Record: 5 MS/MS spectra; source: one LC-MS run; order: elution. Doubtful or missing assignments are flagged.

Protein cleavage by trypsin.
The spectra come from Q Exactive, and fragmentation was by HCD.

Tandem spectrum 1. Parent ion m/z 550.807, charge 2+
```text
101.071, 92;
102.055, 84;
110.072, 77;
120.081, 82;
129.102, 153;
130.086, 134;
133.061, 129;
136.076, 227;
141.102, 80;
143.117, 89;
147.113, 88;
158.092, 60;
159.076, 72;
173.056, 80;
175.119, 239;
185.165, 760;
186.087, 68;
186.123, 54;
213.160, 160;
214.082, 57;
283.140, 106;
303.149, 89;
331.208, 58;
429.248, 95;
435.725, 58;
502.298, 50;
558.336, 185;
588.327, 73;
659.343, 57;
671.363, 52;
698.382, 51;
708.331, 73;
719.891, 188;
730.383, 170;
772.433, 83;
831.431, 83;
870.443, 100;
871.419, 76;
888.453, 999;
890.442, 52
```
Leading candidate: VIGTGDNIGVR - 0.99
Calculated monoisotopic mass: 1099.5986 Da
Bond coverage: 6 of 10
Precursor neutral mass: 1099.599 Da
Labelled peaks:
- y(1)-NH3, 158.092
- internal GT, 159.076
- internal GD, 173.056
- y(1), 175.119
- a(2), 185.165
- b(2), 213.160
- y(3), 331.208
- y(9)-H2O^2, 435.725
- y(5), 558.336
- y(7), 730.383
- y(8), 831.431
- y(9)-H2O, 870.443
- y(9)-NH3, 871.419
- y(9), 888.453

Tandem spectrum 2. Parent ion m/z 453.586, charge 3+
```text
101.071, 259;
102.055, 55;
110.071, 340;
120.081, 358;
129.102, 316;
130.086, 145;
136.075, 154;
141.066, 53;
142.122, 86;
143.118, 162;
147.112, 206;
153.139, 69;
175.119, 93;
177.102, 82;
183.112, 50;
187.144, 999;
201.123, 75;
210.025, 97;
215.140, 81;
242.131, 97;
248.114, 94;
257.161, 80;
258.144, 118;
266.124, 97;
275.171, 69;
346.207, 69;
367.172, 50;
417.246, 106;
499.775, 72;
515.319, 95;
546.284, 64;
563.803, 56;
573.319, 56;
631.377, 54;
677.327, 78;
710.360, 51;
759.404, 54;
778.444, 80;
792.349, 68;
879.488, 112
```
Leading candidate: TIGAHTFTLAAQK - 0.99
Calculated monoisotopic mass: 1357.7354 Da
Bond coverage: 8 of 12
Precursor neutral mass: 1357.736 Da
Labelled peaks:
- imm Q, 101.071
- imm H, 110.071
- imm F, 120.081
- y(1)-H2O, 129.102
- y(1)-NH3, 130.086
- y(1), 147.112
- a(2), 187.144
- b(2), 215.140
- y(2)-H2O, 257.161
- y(2)-NH3, 258.144
- internal GAH, 266.124
- y(2), 275.171
- y(3), 346.207
- internal GAHT, 367.172
- y(4), 417.246
- y(9)-H2O^2, 499.775
- y(11)-H2O^2, 563.803
- y(6), 631.377
- b(7)-H2O, 710.360
- y(7), 778.444
- y(8), 879.488

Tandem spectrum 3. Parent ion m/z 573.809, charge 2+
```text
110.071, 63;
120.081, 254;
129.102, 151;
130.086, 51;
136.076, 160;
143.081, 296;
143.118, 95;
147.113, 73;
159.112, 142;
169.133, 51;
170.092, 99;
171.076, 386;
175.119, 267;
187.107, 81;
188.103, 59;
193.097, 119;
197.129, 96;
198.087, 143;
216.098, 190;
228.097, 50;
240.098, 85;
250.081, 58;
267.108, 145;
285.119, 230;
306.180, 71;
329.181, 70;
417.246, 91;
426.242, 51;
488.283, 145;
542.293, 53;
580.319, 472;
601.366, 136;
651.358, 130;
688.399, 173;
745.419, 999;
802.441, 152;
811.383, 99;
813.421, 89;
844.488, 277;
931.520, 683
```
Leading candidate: (cam)-GTSVGTLAIDR - 0.65
Precursor neutral mass: 1145.603 Da
Labelled peaks:
- internal SV-CO, 159.112
- y(1), 175.119
- internal SV, 187.107
- a(2), 188.103
- b(2)-H2O, 198.087
- b(2), 216.098
- b(3)-H2O, 285.119
- y(6), 688.399
- y(7), 745.419
- y(8), 844.488
- y(9), 931.520

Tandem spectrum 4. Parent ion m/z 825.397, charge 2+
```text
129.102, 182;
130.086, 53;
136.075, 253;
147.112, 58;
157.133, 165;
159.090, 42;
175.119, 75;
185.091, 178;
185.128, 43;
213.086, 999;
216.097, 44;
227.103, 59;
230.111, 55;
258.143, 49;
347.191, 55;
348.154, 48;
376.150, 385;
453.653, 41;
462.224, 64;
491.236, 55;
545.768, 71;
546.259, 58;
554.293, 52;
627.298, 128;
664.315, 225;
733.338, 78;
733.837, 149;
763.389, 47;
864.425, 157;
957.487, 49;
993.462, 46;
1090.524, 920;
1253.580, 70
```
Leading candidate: ALPDYPETVTTDAEK - 0.99
Calculated monoisotopic mass: 1648.7832 Da
Bond coverage: 10 of 14
Precursor neutral mass: 1648.779 Da
Labelled peaks:
- y(1)-H2O, 129.102
- y(1)-NH3, 130.086
- imm Y, 136.075
- y(1), 147.112
- a(2), 157.133
- internal PD-CO, 185.091
- b(2), 185.128
- internal PD, 213.086
- internal PE, 227.103
- y(2)-H2O, 258.143
- y(3), 347.191
- internal PDY, 376.150
- y(4), 462.224
- y(10)^2, 545.768
- y(11)^2, 627.298
- y(6), 664.315
- y(13)^2, 733.338
- y(7), 763.389
- y(8), 864.425
- y(9), 993.462
- y(10), 1090.524
- y(11), 1253.580

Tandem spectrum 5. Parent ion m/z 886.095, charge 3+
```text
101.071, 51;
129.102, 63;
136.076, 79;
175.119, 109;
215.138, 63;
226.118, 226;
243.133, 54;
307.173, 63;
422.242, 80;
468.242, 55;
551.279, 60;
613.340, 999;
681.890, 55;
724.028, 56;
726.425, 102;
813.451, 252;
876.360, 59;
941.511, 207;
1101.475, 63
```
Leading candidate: IEPGAPVEGNSYEQNEQSLPNNLR with an M+1 precursor - 0.90
Calculated monoisotopic mass: 2654.2572 Da
Bond coverage: 7 of 23
Precursor neutral mass: 2655.263 Da (M+1 peak)
Labelled peaks:
- imm Q, 101.071
- imm Y, 136.076
- y(1), 175.119
- a(2), 215.138
- internal PGA, 226.118
- b(2), 243.133
- y(5)^2, 307.173
- internal PGAPV, 422.242
- b(5), 468.242
- internal PGAPVE, 551.279
- y(5), 613.340
- y(6), 726.425
- y(7), 813.451
- y(8), 941.511